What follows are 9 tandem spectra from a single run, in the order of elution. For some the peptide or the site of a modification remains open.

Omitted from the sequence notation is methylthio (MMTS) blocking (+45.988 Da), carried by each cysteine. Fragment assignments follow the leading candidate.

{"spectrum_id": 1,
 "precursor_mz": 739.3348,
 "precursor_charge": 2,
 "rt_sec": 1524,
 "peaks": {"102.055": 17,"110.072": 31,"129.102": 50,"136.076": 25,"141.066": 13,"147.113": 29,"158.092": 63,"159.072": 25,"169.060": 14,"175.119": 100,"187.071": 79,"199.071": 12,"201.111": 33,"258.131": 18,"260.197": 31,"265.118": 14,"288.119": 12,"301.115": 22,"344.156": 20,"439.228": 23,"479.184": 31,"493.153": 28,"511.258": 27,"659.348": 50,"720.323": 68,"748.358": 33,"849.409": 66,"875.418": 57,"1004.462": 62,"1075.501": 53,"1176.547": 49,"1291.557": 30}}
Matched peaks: 102.055 is imm E; 158.092 is a2; 169.060 is b2-NH3; 175.119 is y1; 187.071 is internal-AD; 288.119 is internal-ADT; 301.115 is b3; 659.348 is y6; 875.418 is y8; 1004.462 is y9; 1075.501 is y10; 1176.547 is y11; 1291.557 is y12
Interpretation: NADTAETDNPTTAR isolated at M+1
Estimated probability: 0.99

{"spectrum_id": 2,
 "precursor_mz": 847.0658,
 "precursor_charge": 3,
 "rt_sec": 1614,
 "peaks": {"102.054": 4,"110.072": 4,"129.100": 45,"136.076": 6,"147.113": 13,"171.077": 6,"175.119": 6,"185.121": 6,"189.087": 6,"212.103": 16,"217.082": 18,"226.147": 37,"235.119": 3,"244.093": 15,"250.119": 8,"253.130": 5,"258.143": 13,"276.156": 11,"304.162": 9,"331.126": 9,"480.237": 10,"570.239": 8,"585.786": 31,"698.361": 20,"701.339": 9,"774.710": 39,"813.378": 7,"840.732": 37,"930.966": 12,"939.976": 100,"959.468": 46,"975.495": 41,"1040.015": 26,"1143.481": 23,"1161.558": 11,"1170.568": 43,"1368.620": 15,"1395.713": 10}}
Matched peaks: 102.054 is imm E; 147.113 is y1; 189.087 is a2; 212.103 is internal-PN; 217.082 is b2; 244.093 is internal-NE; 258.143 is y2-H2O; 276.156 is y2; 331.126 is b3; 480.237 is y8++; 585.786 is y10++; 698.361 is y12++; 774.710 is y20+++; 840.732 is parent-H2O+++; 930.966 is y16-H2O++; 939.976 is y16++; 959.468 is y8; 975.495 is y17++; 1040.015 is y18++; 1143.481 is b10; 1161.558 is y20++; 1170.568 is y10; 1368.620 is b12; 1395.713 is y12
Interpretation: TDNEEAPKEEPKPNPAEEEKEK isolated at M+1
Estimated probability: 0.90

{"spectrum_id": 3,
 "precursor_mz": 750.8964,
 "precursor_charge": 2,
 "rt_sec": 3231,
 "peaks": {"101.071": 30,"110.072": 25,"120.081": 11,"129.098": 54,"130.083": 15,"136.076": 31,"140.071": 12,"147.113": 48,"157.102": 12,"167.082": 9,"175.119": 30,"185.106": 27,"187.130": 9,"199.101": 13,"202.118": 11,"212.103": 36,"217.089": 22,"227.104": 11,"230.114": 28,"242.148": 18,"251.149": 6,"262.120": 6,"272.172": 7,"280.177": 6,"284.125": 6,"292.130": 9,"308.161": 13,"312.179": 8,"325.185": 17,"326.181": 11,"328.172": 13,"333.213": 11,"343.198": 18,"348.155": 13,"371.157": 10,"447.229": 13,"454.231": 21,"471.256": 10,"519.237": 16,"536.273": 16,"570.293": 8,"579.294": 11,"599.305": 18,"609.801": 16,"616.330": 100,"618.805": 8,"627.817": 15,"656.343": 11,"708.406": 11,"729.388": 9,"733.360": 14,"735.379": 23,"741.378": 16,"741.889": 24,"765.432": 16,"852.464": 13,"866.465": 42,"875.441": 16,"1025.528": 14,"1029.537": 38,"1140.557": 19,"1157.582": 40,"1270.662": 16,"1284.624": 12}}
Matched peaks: 101.071 is a1; 110.072 is imm H; 136.076 is imm Y; 147.113 is y1; 202.118 is a2; 212.103 is b2-H2O; 230.114 is b2; 242.148 is internal-IQ; 251.149 is internal-IH; 284.125 is internal-PAD; 292.130 is internal-QY; 325.185 is b3-H2O; 333.213 is y3; 343.198 is b3; 371.157 is internal-PADS; 454.231 is b4-NH3; 471.256 is b4; 570.293 is y10-H2O++; 599.305 is y6-NH3; 616.330 is y6; 618.805 is b11-H2O++; 729.388 is b6-H2O; 735.379 is y7-H2O; 741.889 is parent-NH3++; 866.465 is y8; 1029.537 is y9
Interpretation: QTIQYIHPADSVK isolated at M+1
Estimated probability: 0.99

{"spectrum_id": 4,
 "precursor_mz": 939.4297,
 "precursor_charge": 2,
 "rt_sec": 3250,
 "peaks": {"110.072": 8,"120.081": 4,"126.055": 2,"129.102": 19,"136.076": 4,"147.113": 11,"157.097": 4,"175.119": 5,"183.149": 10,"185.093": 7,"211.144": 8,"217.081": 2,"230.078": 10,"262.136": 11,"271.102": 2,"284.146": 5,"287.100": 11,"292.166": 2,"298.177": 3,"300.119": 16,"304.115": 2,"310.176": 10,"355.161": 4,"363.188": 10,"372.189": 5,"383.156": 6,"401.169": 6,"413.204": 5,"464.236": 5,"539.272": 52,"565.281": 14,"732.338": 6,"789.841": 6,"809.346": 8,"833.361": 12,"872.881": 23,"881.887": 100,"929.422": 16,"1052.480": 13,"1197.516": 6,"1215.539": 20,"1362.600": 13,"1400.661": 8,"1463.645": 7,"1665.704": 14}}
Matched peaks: 120.081 is imm F; 129.102 is y1-H2O; 136.076 is imm Y; 147.113 is y1; 157.097 is internal-PS-CO; 183.149 is a2; 185.093 is internal-PS; 211.144 is b2; 217.081 is internal-DT; 262.136 is y2; 298.177 is b3; 300.119 is internal-PSD; 304.115 is internal-SDT; 363.188 is y3; 401.169 is internal-PSDT; 413.204 is b4; 464.236 is y4; 565.281 is y5; 732.338 is y12++; 789.841 is y13++; 809.346 is y7; 833.361 is y14++; 872.881 is y15-H2O++; 881.887 is y15++; 929.422 is parent-H2O++; 1052.480 is y9; 1197.516 is y10-H2O; 1215.539 is y10; 1362.600 is y11; 1463.645 is y12; 1665.704 is y14
Interpretation: IPSDTFYDKEDTTTDK isolated at M+2
Estimated probability: 0.99

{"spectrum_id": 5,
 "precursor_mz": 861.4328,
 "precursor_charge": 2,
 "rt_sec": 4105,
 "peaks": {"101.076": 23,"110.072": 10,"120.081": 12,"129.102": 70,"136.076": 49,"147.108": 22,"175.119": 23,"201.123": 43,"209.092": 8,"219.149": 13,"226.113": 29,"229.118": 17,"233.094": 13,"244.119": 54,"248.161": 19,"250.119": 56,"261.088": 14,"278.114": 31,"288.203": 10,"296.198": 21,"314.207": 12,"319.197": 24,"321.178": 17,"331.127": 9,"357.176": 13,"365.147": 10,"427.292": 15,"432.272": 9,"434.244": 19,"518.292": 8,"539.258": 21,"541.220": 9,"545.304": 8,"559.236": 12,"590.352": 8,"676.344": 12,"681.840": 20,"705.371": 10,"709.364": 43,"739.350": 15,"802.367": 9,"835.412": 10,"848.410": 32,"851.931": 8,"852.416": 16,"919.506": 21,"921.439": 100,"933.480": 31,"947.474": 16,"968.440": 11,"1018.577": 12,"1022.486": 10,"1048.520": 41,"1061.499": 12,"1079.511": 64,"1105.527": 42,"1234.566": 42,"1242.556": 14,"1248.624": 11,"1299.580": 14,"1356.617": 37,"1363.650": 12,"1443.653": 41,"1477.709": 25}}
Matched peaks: 129.102 is y1-H2O; 248.161 is y2; 319.197 is y3; 590.352 is y6; 705.371 is y7; 802.367 is b7; 851.931 is parent-H2O++; 852.416 is parent-NH3++; 919.506 is y9; 1018.577 is y10; 1477.709 is y14
Interpretation: DKTDDQVTIDSALATK isolated at M+1
Estimated probability: 0.80
Alternatives: other (confidence 0.20)

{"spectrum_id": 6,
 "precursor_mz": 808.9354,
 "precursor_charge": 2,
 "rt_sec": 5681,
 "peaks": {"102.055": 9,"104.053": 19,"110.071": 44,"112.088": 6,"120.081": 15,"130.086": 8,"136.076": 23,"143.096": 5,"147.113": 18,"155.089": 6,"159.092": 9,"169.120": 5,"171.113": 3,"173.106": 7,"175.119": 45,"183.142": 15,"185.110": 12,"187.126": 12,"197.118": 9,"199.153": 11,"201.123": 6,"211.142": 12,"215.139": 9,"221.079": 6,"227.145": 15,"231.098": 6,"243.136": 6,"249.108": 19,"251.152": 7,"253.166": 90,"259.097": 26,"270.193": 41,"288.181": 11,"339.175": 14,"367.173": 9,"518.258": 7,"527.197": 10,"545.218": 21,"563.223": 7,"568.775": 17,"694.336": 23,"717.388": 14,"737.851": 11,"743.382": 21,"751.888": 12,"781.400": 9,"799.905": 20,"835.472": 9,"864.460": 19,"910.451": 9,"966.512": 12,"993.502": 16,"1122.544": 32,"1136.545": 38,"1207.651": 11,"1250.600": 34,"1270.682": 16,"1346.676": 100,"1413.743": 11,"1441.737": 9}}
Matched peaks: 102.055 is imm E; 104.053 is imm M; 112.088 is imm R-NH3; 136.076 is imm Y; 175.119 is y1; 211.142 is internal-PL; 253.166 is b2-NH3; 270.193 is b2; 568.775 is y9++; 743.382 is y12-NH3++; 751.888 is y12++; 781.400 is y6; 835.472 is b7; 910.451 is y7; 966.512 is b8; 1136.545 is y9; 1207.651 is b10; 1346.676 is y11; 1441.737 is b12
Interpretation: IRPLPEEMIQYAR isolated at M+1
Estimated probability: 0.99

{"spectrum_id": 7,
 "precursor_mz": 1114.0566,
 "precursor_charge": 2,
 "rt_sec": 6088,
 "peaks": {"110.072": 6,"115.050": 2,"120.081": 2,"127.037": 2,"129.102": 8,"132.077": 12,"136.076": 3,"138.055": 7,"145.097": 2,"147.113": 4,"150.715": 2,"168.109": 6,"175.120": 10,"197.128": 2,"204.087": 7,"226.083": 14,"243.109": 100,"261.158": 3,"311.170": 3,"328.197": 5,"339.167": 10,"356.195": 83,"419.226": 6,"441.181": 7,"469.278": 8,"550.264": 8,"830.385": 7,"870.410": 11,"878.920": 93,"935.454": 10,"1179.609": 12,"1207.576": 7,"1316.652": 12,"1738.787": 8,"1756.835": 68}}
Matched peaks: 110.072 is imm H; 129.102 is y1-H2O; 147.113 is y1; 226.083 is b2-NH3; 243.109 is b2; 261.158 is y2; 328.197 is a3; 339.167 is b3-NH3; 356.195 is b3; 419.226 is y4; 441.181 is internal-PPMD; 469.278 is b4; 550.264 is y5; 830.385 is y15++; 870.410 is y16-NH3++; 878.920 is y16++; 935.454 is y17++; 1179.609 is y11; 1316.652 is y12; 1756.835 is y16
Interpretation: NQILPPMDHSTISLQMGTNK isolated at M+2
Estimated probability: 0.99

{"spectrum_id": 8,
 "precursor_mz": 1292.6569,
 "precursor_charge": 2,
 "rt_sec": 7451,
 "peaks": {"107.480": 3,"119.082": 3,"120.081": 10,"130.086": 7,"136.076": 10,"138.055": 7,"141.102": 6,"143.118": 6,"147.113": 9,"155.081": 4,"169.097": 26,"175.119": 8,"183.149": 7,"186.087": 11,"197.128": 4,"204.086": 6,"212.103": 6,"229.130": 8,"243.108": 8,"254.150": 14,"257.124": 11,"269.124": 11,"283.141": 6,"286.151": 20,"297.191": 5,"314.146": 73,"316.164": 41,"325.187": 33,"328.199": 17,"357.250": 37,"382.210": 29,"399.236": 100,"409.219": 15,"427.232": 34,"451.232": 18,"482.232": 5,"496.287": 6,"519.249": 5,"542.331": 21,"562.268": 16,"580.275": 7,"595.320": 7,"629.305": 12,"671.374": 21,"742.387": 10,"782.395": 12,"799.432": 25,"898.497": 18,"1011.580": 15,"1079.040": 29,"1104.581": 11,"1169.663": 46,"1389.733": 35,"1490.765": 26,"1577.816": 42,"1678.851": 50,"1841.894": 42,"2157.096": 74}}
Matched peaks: 120.081 is imm F; 130.086 is y1-NH3; 136.076 is imm Y; 141.102 is internal-PA-CO; 147.113 is y1; 169.097 is internal-PA; 186.087 is b3; 229.130 is a4; 243.108 is internal-GGAG; 257.124 is b4; 283.141 is internal-GGAP; 286.151 is a5; 314.146 is b5; 316.164 is internal-PAF; 357.250 is y3; 399.236 is a6; 409.219 is b6-H2O; 427.232 is b6; 542.331 is y6; 580.275 is internal-PAFYT; 595.320 is b8; 671.374 is y7; 742.387 is b9; 782.395 is y8-NH3; 799.432 is y8; 898.497 is y9; 1011.580 is y10; 1079.040 is y21++; 1169.663 is y12; 1389.733 is y14; 1490.765 is y15; 1577.816 is y16; 1678.851 is y17; 2157.096 is y21
Interpretation: AGGAGIPAFYTSTGYGTLVQEGGAPIK isolated at M+1
Estimated probability: 0.99

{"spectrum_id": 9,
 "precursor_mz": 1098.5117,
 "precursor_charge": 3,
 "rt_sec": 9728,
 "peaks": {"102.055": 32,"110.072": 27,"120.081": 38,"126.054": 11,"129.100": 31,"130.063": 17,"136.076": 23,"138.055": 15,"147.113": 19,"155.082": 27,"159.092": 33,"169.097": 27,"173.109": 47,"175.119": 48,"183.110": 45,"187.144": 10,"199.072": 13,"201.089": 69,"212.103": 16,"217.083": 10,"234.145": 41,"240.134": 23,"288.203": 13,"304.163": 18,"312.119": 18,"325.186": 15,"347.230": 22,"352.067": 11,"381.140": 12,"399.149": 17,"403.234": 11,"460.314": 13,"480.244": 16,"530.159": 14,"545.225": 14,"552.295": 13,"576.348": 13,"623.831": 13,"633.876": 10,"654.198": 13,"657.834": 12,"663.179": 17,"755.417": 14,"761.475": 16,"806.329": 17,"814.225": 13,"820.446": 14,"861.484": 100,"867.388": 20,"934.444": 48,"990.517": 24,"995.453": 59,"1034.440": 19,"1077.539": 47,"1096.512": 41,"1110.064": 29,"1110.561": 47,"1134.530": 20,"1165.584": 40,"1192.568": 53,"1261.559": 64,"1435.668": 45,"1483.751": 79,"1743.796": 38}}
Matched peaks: 102.055 is imm E; 110.072 is imm H; 120.081 is imm F; 136.076 is imm Y; 159.092 is imm W; 175.119 is y1; 183.110 is b2-H2O; 240.134 is internal-PAA; 304.163 is y2; 325.186 is internal-VQP; 403.234 is y3; 806.329 is b7; 861.484 is y7; 990.517 is y8; 1034.440 is b9; 1077.539 is y9; 1192.568 is y10; 1261.559 is b11; 1435.668 is y12
Interpretation: TVCVYGHLDVQPAALEDGWDSEPFTLVER isolated at M+1
Estimated probability: 0.90

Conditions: The specimen is from Gallus gallus. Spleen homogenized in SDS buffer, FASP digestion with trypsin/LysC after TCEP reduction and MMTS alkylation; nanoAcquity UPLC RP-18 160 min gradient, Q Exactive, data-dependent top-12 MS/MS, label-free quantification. The sample: strain: specific-pathogen-free White Leghorn; material: spleen; time: 4 days post-infection. The digest was prepared with trypsin. MS used: Q Exactive.